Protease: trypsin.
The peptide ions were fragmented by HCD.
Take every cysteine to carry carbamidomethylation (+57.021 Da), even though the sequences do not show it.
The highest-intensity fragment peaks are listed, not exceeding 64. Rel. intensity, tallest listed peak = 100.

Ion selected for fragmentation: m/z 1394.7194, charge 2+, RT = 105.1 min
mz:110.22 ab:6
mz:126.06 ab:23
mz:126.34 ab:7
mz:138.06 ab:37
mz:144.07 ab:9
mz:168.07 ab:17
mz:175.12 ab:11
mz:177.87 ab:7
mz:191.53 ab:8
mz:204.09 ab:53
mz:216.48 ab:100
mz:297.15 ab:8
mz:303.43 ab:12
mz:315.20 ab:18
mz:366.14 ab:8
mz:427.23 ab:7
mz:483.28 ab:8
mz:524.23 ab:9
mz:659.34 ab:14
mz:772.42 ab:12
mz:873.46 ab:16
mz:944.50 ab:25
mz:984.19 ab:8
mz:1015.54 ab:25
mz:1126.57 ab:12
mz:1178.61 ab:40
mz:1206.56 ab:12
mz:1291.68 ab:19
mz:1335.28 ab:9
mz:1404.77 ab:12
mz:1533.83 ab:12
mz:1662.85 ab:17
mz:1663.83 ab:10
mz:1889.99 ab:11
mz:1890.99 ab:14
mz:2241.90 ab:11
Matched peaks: none
Best candidate: unidentified